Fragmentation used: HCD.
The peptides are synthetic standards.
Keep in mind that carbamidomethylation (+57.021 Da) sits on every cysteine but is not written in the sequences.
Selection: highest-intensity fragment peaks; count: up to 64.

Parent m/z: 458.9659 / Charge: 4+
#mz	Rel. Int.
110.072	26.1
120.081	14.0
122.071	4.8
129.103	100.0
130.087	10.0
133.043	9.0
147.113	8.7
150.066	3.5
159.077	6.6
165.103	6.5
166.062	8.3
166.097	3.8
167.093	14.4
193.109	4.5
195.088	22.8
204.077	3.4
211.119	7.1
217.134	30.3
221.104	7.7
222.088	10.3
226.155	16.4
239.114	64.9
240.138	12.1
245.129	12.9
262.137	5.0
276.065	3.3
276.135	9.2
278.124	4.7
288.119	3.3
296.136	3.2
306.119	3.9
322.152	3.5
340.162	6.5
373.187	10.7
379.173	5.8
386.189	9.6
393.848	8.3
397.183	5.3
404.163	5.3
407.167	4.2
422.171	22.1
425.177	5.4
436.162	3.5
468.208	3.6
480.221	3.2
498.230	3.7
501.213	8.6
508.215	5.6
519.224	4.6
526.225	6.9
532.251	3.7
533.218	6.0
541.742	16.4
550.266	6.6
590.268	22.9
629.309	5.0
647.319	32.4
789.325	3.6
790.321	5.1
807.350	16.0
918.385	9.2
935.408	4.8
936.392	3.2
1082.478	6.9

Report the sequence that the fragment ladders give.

Precursor m/z 458.9659, charge 4+, neutral mass 1831.834 Da.

y series, read from the C-terminus, starting from water plus a proton (19.018):
y1 147.113: +128.095 = K
y2 262.137: +115.024 = D
y3 422.171: +160.034 = C(+57.02)
y4 550.266: +128.095 = K
y5 647.319: +97.053 = P
y6 807.350: +160.031 = C(+57.02)
y7 935.408: +128.058 = Q
y8 1082.478: +147.070 = F
From: last y ion; to: whole peptide (MH+); difference: 750.36 = a gap of unknown composition

b ladder, starting at 1.007 for a proton, read from the N-terminus:
b2 239.114: +238.107 = a gap that fits H + T (order open)
b3 340.162: +101.048 = T
b4 397.183: +57.021 = G
b5 526.225: +129.042 = E

From b 526.225, y 1082.478 and the neutral mass: 225.15 = a gap that fits K + P (order open)

Sequence with mass gaps: (238.107 Da)TGE(225.15 Da)FQCPKCDK.

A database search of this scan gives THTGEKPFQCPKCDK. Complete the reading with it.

Gap 238.107 -> TH (238.107)
Gap 225.15 -> KP (225.148)
Calculated mass 1831.835 Da; observed 1831.834 Da.

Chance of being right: 0.99
Marked peaks: 147.113 y1, 262.137 y2, 422.171 y3, 550.266 y4, 647.319 y5, 807.350 y6, 935.408 y7, 468.208 y7++, 1082.478 y8, 541.742 y8++, 590.268 y9++, 393.848 y9+++, 532.251 y13+++, 239.114 b2, 340.162 b3, 397.183 b4, 526.225 b5, 129.103 y1-H2O, 130.087 y1-NH3, 404.163 y3-H2O, 629.309 y5-H2O, 790.321 y6-NH3, 918.385 y7-NH3, 221.104 b2-H2O, 322.152 b3-H2O, 379.173 b4-H2O, 508.215 b5-H2O, 211.119 a2, 498.230 a5, 159.077 int TG, 217.134 int PF-CO, 226.155 int KP, 245.129 int PF, 276.065 int CD, 276.135 int FQ, 278.124 int HTG-H2O, 288.119 int TGE, 296.136 int HTG, 373.187 int PFQ, 386.189 int CPK, 425.177 int HTGE, 501.213 int PKCD, 533.218 int PFQC, 110.072 imm. H, 120.081 imm. F, 133.043 imm. C(cam)